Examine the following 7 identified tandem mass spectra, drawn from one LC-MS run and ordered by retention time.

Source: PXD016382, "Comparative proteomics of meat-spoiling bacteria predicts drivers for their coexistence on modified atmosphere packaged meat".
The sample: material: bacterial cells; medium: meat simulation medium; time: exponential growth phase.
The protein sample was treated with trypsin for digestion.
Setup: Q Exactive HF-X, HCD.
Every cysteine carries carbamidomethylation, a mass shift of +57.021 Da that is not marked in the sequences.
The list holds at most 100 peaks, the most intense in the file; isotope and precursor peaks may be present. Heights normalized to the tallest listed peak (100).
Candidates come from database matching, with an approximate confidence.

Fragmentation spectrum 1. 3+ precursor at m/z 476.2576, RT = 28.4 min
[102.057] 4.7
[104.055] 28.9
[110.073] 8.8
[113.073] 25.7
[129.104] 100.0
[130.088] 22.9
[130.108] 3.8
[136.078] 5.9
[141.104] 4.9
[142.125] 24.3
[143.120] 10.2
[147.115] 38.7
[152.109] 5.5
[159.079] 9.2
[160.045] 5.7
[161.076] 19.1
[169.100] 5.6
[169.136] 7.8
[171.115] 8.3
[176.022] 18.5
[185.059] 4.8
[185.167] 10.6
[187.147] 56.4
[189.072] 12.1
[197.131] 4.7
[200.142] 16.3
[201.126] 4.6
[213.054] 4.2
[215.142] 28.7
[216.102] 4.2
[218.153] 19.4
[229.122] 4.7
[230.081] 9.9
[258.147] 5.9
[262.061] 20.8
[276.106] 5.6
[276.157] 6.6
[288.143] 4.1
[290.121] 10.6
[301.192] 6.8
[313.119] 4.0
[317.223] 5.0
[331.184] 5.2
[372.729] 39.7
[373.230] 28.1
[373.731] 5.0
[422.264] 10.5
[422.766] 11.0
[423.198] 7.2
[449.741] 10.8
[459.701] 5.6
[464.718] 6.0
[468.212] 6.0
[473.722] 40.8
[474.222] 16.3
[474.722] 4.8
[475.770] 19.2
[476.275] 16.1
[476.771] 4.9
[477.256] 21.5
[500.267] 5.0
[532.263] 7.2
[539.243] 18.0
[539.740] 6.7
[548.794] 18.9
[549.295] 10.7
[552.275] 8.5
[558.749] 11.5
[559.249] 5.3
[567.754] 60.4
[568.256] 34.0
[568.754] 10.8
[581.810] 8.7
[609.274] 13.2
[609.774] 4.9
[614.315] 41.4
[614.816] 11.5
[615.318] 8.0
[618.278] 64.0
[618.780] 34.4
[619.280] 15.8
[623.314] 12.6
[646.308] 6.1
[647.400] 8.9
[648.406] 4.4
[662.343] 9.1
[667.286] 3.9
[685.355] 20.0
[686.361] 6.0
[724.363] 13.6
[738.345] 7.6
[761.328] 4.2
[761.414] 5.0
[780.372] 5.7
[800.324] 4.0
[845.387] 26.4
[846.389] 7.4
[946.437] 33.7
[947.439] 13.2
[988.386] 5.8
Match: AKMPTHVEVSAEK (prob. 0.99)
Modified residues: none | Monoisotopic mass: 1425.7286 Da | Neutral mass: 1425.751 Da
Fragment ions: y(1) at 147.115, y(2) at 276.157, y(6) at 662.343, y(7) at 761.414, y(8)++ at 449.741, y(9)++ at 500.267, y(10)++ at 548.794, y(11)++ at 614.315, b(2) at 200.142, b(3) at 331.184, y(1)-H2O at 129.104, y(1)-NH3 at 130.088, y(2)-H2O at 258.147, imm. E at 102.057, imm. M at 104.055, imm. H at 110.073, y(1)-H2O M+1 at 130.108, y(10)++ M+1 at 549.295, y(11)++ M+1 at 614.816, y(11)++ M+2 at 615.318

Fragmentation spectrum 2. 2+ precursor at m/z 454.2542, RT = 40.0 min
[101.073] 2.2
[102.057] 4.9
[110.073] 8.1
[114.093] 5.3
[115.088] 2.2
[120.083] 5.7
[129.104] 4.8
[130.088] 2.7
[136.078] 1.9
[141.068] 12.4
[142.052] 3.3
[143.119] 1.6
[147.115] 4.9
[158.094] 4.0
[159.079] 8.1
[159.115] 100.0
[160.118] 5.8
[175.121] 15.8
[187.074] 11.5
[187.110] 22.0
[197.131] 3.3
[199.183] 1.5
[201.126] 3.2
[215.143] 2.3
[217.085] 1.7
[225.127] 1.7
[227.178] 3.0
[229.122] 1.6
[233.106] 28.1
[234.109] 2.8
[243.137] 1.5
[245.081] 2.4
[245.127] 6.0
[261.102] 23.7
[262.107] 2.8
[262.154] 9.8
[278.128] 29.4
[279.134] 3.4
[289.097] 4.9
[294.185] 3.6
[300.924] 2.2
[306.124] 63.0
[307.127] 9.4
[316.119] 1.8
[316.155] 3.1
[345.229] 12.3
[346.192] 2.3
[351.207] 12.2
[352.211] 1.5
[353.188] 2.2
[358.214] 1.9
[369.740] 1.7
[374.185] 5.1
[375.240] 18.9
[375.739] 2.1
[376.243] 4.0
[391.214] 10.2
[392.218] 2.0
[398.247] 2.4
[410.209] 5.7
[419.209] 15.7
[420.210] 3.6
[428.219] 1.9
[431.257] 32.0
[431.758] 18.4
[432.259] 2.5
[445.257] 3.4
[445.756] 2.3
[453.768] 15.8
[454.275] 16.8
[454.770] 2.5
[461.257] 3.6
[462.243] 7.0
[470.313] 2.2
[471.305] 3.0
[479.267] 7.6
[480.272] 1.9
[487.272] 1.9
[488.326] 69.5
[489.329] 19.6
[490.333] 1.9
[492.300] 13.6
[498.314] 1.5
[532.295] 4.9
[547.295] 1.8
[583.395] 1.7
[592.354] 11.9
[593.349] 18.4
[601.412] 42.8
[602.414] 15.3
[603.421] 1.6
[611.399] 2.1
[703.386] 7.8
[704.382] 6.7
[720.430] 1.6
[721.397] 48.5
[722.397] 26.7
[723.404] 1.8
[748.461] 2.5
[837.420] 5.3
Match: SVEIQGFK (prob. 0.99)
Modified residues: none | Monoisotopic mass: 906.4811 Da | Neutral mass: 906.494 Da
Fragment ions: y(1) at 147.115, y(2) at 294.185, y(3) at 351.207, y(4) at 479.267, y(5) at 592.354, y(6) at 721.397, b(2) at 187.110, b(3) at 316.155, y(1)-H2O at 129.104, y(1)-NH3 at 130.088, y(4)-H2O at 461.257, y(4)-NH3 at 462.243, y(6)-H2O at 703.386, a(2) at 159.115, internal EIQG at 428.219, imm. Q at 101.073, imm. E at 102.057, imm. F at 120.083, a(2) M+1 at 160.118, y(3) M+1 at 352.211, y(4) M+1 at 480.272
Probable co-eluting peptide: ADETFGLR (2+, m/z 454.73): y(1) at 175.121, b(2) at 187.074, b(3) at 316.119, y(3) at 345.229, y(4) at 492.300, y(5) at 593.349, y(6) at 722.397, y(7) at 837.420

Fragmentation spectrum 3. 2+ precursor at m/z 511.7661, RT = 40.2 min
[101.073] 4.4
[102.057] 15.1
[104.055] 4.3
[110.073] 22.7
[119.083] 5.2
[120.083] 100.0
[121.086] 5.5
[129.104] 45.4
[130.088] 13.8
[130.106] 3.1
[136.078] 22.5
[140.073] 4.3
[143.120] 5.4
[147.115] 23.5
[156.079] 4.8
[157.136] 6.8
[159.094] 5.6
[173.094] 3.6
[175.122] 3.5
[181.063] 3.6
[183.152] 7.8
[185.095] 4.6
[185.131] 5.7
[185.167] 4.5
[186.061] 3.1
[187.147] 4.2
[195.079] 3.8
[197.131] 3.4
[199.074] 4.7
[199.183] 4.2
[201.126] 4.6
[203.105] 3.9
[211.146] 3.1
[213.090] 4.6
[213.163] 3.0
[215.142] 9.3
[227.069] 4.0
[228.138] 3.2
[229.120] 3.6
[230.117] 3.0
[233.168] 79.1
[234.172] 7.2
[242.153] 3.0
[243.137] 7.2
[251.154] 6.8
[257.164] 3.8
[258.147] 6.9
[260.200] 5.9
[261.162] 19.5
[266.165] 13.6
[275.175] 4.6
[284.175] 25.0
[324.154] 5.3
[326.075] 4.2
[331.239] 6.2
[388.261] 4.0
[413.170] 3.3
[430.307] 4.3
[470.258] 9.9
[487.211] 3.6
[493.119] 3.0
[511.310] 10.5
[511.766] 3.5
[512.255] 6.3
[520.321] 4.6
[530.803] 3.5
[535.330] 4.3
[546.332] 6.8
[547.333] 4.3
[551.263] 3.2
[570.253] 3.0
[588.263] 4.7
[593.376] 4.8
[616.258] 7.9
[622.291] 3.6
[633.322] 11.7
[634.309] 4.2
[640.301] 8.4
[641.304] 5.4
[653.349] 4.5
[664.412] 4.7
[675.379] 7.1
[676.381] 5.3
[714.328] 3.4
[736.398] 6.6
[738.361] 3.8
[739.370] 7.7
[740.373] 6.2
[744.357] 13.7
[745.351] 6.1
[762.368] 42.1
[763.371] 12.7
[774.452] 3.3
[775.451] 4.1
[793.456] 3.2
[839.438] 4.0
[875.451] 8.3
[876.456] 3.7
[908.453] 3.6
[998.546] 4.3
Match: FIEYWHK (prob. 0.99)
Modified residues: none | Monoisotopic mass: 1021.5022 Da | Neutral mass: 1021.518 Da
Fragment ions: y(1) at 147.115, y(2) at 284.175, y(3) at 470.258, y(4) at 633.322, y(5) at 762.368, y(6) at 875.451, b(2) at 261.162, y(1)-H2O at 129.104, y(1)-NH3 at 130.088, y(2)-H2O at 266.165, y(5)-H2O at 744.357, a(2) at 233.168, p++ at 511.766, internal IE-CO at 215.142, internal IE at 243.137, internal YWH at 487.211, internal EYWH at 616.258, imm. E at 102.057, imm. H at 110.073, imm. F at 120.083, imm. Y at 136.078, imm. W at 159.094, imm. F M+1 at 121.086, y(1)-H2O M+1 at 130.106, a(2) M+1 at 234.172, y(5) M+1 at 763.371, y(6) M+1 at 876.456

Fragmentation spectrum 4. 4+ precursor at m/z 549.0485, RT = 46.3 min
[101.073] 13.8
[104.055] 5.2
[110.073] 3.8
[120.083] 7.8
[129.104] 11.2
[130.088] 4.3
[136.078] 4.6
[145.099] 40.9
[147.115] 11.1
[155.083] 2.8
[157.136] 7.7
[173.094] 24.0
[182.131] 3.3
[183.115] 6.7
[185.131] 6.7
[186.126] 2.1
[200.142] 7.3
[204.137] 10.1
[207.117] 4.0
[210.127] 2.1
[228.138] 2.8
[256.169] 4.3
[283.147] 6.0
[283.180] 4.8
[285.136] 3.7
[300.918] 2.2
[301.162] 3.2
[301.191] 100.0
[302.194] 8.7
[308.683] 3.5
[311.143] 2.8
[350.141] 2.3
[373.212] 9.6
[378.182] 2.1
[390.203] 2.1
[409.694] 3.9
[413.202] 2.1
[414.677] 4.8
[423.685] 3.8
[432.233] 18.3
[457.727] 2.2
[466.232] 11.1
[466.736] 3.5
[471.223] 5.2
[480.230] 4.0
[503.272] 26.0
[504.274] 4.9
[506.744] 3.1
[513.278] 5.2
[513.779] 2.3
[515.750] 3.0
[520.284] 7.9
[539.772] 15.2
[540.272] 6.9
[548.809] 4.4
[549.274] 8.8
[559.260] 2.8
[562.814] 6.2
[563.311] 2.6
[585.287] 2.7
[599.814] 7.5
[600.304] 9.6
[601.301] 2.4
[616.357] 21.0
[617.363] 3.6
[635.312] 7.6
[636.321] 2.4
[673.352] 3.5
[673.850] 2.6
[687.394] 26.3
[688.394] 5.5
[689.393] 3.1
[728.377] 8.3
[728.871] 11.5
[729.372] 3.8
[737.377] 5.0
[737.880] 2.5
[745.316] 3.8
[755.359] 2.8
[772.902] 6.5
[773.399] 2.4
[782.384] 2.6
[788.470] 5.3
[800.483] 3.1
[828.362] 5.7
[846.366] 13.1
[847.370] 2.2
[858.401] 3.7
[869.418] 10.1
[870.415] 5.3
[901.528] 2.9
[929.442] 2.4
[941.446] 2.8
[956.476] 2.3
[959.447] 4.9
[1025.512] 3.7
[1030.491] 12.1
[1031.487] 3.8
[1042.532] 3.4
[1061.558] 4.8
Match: MRPTNIDQIVGQTHLVGEGK (prob. 0.90)
Modified residues: none | Monoisotopic mass: 2192.1372 Da | Neutral mass: 2192.165 Da
Fragment ions: y(1) at 147.115, y(2) at 204.137, y(4) at 390.203, y(10)++ at 513.278, y(11)++ at 562.814, b(5) at 600.304, b(8) at 956.476, y(1)-H2O at 129.104, y(1)-NH3 at 130.088, y(2)-H2O at 186.126, imm. Q at 101.073, imm. M at 104.055, imm. H at 110.073, y(10)++ M+1 at 513.779, y(11)++ M+1 at 563.311

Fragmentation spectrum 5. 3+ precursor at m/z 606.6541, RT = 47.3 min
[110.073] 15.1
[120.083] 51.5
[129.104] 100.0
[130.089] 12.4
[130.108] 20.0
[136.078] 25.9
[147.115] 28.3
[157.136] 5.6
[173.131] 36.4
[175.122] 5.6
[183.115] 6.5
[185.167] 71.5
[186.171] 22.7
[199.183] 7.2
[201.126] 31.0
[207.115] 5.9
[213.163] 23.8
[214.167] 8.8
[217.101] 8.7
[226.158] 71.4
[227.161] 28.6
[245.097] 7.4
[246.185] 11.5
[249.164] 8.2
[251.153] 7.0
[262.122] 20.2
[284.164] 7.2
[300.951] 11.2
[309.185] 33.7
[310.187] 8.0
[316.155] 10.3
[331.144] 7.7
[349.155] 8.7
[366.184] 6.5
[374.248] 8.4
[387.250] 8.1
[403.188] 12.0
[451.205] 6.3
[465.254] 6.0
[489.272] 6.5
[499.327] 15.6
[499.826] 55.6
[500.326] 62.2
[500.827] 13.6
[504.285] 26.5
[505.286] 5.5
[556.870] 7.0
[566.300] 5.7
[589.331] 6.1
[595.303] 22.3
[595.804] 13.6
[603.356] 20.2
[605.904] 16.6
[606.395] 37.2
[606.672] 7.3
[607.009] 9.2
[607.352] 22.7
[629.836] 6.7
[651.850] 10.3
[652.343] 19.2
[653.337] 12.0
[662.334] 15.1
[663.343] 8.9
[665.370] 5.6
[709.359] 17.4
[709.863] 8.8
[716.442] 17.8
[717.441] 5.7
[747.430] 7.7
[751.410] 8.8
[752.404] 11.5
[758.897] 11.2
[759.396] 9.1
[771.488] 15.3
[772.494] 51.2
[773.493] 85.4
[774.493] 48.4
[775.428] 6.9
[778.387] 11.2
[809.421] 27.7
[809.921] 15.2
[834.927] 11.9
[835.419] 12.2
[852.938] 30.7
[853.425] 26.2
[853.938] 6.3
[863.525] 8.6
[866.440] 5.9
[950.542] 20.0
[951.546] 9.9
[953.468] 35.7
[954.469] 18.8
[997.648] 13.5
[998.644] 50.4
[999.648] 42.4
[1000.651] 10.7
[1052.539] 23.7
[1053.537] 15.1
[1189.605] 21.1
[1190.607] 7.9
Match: ISTVDIHVSDVYDQVK (prob. 0.99)
Modified residues: none | Monoisotopic mass: 1816.9207 Da | Neutral mass: 1816.940 Da
Fragment ions: y(1) at 147.115, y(2) at 246.185, y(3) at 374.248, y(4) at 489.272, y(5) at 652.343, y(6) at 751.410, y(7) at 866.440, y(8) at 953.468, y(9) at 1052.539, y(10) at 1189.605, y(10)++ at 595.303, y(11)++ at 651.850, y(12)++ at 709.359, y(13)++ at 758.897, y(14)++ at 809.421, y(15)++ at 852.938, b(2) at 201.126, y(1)-H2O at 129.104, y(1)-NH3 at 130.089, b(2)-H2O at 183.115, b(3)-H2O at 284.164, b(14)-NH3++ at 778.387, a(2) at 173.131, internal TVD at 316.155, internal DIH at 366.184, internal STVD at 403.188, internal VDIH at 465.254, imm. H at 110.073, imm. Y at 136.078, y(1)-H2O M+1 at 130.108, y(10)++ M+1 at 595.804, y(12)++ M+1 at 709.863, y(13)++ M+1 at 759.396, y(14)++ M+1 at 809.921, y(8) M+1 at 954.469, y(9) M+1 at 1053.537, y(10) M+1 at 1190.607
Probable co-eluting peptide: FNSFLVGAGATK (2+, m/z 606.33): b(2) at 262.122, b(3) at 349.155, y(6) at 504.285, y(7) at 603.356, y(8) at 716.442, y(10) at 950.542

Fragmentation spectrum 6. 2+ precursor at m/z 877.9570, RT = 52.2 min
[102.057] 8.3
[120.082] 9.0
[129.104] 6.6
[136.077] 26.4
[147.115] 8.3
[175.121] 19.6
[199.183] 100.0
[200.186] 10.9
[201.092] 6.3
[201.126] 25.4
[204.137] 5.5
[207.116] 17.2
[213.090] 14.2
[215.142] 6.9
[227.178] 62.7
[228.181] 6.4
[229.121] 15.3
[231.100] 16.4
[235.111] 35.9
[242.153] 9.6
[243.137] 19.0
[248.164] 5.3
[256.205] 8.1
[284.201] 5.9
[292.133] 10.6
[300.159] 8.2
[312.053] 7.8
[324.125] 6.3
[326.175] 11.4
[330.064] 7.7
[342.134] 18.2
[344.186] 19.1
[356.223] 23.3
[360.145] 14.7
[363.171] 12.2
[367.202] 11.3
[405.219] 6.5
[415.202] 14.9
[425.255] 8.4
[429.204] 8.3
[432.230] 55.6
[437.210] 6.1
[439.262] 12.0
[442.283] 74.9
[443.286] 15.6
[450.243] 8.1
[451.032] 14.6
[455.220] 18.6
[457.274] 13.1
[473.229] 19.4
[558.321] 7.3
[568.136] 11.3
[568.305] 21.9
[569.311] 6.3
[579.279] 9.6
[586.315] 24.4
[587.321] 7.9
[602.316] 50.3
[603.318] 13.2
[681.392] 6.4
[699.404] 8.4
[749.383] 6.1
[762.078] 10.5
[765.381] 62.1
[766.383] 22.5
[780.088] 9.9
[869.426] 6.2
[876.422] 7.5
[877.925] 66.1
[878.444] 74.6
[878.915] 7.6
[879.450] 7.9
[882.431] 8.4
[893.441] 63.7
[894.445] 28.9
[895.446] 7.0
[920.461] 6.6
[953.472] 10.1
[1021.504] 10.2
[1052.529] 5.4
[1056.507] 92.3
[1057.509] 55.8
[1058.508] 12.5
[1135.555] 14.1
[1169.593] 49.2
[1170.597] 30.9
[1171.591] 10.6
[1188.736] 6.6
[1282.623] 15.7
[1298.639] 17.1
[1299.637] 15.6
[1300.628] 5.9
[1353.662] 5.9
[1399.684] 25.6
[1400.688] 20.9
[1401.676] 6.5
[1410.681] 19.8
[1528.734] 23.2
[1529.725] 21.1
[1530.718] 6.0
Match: LIETELYQYCPGLR (prob. 0.99)
Modified residues: only the fixed ones | Monoisotopic mass: 1753.8709 Da | Neutral mass: 1753.899 Da
Fragment ions: y(1) at 175.121, y(4) at 442.283, y(5) at 602.316, y(6) at 765.381, y(7) at 893.441, y(8) at 1056.507, y(9) at 1169.593, y(10) at 1298.639, y(11) at 1399.684, y(12) at 1528.734, b(2) at 227.178, b(3) at 356.223, b(4) at 457.274, b(5) at 586.315, b(6) at 699.404, b(11) at 1410.681, y(4)-NH3 at 425.255, b(4)-H2O at 439.262, b(5)-H2O at 568.305, b(6)-H2O at 681.392, a(2) at 199.183, a(5) at 558.321, internal ET-H2O at 213.090, internal IE-CO at 215.142, internal ET at 231.100, internal IE at 243.137, internal YQ at 292.133, internal IET-H2O at 326.175, internal ETE-H2O at 342.134, internal IET at 344.186, internal ETE at 360.145, internal LYQ at 405.219, internal IETE at 473.229, imm. E at 102.057, imm. Y at 136.077, a(2) M+1 at 200.186, b(2) M+1 at 228.181, y(4) M+1 at 443.286, b(5)-H2O M+1 at 569.311, b(5) M+1 at 587.321, y(5) M+1 at 603.318, y(6) M+1 at 766.383, y(7) M+1 at 894.445, y(7) M+2 at 895.446, y(8) M+1 at 1057.509, y(8) M+2 at 1058.508, y(9) M+1 at 1170.597, y(9) M+2 at 1171.591, y(10) M+1 at 1299.637, y(11) M+1 at 1400.688, y(12) M+1 at 1529.725, y(12) M+2 at 1530.718

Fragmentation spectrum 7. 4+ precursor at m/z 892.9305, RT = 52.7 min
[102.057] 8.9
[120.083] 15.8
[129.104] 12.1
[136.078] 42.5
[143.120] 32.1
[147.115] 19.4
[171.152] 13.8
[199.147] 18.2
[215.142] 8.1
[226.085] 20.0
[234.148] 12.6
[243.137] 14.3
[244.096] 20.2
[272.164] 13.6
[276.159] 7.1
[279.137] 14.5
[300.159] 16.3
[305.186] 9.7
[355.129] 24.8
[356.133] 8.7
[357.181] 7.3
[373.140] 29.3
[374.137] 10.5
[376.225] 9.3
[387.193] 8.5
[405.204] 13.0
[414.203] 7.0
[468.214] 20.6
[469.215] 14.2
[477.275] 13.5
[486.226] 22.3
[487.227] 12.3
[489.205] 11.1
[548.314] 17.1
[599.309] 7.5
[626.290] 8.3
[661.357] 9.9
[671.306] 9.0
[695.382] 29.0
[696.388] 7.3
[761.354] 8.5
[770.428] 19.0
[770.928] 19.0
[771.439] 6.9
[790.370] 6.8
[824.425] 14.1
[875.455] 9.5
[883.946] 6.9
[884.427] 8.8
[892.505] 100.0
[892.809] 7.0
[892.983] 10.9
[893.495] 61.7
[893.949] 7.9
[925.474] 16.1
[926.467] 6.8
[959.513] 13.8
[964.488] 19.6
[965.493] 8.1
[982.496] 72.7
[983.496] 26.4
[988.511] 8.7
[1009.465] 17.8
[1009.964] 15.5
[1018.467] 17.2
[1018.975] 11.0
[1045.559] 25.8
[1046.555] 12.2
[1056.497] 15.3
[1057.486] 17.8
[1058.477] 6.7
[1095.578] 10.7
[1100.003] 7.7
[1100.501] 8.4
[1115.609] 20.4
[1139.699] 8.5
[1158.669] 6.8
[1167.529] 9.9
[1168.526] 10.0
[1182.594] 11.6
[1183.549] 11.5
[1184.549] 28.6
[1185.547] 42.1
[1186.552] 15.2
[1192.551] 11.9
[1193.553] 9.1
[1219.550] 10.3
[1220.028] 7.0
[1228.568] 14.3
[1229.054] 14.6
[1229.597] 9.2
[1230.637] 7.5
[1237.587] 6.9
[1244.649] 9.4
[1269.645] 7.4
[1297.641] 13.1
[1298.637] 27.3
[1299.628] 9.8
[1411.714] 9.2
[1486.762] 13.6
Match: ENSTDTATKEDGGKLPEFDYTSSLGTEFATAASK (prob. 0.99)
Modified residues: none | Monoisotopic mass: 3567.6377 Da | Neutral mass: 3567.693 Da
Fragment ions: y(1) at 147.115, y(2) at 234.148, y(3) at 305.186, y(4) at 376.225, y(5) at 477.275, y(6) at 548.314, y(7) at 695.382, y(8) at 824.425, y(9) at 925.474, y(10) at 982.496, y(11) at 1095.578, y(13) at 1269.645, b(2) at 244.096, b(19)++ at 1018.467, b(20)++ at 1100.003, y(1)-H2O at 129.104, y(10)-H2O at 964.488, b(2)-H2O at 226.085, b(19)-H2O++ at 1009.465, b(22)-NH3++ at 1185.547, b(23)-H2O++ at 1228.568, b(23)-NH3++ at 1229.054, a(1) at 102.057, internal LGT at 272.164, internal PEFD at 489.205, imm. F at 120.083, imm. Y at 136.078, y(7) M+1 at 696.388, y(10)-H2O M+1 at 965.493, y(10) M+1 at 983.496, b(19)-H2O++ M+1 at 1009.964, b(19)++ M+1 at 1018.975, b(20)++ M+1 at 1100.501
Probable co-eluting peptide: ENELIQDYQMIEEK (2+, m/z 891.43): y(2) at 276.159, b(3) at 373.140, y(3) at 405.204, b(4) at 486.226, b(5) at 599.309, y(9) at 1183.549